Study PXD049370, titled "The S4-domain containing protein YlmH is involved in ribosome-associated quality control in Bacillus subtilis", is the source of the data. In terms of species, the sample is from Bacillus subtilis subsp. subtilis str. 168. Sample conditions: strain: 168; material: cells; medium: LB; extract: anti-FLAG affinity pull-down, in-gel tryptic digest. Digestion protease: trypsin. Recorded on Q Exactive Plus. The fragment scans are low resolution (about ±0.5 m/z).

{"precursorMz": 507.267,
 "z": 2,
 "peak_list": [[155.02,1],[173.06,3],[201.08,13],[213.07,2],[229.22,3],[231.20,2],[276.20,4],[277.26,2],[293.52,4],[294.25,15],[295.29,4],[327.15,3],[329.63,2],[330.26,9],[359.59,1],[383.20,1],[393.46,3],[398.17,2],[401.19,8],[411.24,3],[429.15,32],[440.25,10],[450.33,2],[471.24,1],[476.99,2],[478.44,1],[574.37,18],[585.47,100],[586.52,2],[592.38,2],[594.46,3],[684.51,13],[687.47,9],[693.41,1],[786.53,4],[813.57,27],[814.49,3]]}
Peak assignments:
* 173.06 = a2
* 201.08 = b2
* 330.26 = b3
* 411.24 = b4-H2O
* 429.15 = b4
* 585.47 = y5
* 586.52 = y5+i
* 684.51 = y6
* 813.57 = y7
* 814.49 = y7+i
Peptide: AQ(deam)EVPEAIR (prob. 95%)
Elemental formula: C43H72N12O16
Monoisotopic mass: 1012.5189 Da
Share of listed intensity explained: 65%
Backbone bonds with an ion: 3 of 8
Organism: Bacillus subtilis
Precursor neutral mass: 1012.519 Da